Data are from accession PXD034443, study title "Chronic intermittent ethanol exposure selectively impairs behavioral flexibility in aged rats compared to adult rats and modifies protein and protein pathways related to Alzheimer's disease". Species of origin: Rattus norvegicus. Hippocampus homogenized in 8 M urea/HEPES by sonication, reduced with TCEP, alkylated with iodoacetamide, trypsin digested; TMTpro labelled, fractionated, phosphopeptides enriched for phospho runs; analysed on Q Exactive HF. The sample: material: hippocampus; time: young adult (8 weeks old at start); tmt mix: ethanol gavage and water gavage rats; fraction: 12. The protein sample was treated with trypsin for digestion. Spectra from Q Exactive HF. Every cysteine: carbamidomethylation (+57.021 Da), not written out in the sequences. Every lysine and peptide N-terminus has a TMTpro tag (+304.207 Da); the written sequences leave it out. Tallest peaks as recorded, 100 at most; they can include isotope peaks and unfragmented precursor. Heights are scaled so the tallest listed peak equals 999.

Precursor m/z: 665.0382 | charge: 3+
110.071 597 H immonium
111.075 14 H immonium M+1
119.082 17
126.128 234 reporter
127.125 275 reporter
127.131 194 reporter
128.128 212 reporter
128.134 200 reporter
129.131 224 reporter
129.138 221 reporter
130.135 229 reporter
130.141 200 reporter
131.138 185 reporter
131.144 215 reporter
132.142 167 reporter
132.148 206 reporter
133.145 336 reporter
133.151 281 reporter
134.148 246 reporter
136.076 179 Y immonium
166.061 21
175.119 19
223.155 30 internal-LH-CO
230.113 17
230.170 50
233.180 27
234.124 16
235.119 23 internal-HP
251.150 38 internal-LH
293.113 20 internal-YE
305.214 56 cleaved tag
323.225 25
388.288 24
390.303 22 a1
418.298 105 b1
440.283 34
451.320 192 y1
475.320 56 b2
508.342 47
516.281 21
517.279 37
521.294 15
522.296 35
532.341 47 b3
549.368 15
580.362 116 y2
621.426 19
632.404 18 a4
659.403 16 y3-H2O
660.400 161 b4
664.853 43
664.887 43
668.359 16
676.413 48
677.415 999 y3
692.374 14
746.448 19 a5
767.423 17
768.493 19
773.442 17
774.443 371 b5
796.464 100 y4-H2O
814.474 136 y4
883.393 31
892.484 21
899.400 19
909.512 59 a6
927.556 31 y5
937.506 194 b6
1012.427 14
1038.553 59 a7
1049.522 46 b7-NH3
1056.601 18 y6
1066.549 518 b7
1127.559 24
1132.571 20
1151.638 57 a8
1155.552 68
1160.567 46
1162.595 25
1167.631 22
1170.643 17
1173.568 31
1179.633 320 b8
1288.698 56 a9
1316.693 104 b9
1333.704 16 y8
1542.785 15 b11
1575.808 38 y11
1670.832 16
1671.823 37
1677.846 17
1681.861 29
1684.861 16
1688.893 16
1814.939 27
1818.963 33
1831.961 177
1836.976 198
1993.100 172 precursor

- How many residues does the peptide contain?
  Residue count: 12.

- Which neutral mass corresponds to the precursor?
  1992.093 Da, obtained as 3 × (m/z − 1.00728).

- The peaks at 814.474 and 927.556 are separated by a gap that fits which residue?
  The two peaks differ by 113.082; this matches leucine or isoleucine (L/I), residue mass 113.084.

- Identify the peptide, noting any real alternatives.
  LGGQNYELHPEK
Match probability: 0.99
Alternative assignments: none in contention

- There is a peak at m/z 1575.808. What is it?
  The ion y11 accounts for m/z 1575.808: the last 11 residues (GGQNYELHPEK), charge 1+.

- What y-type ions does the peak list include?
  y1, y2, y3, y4, y5, y6, y8 and y11.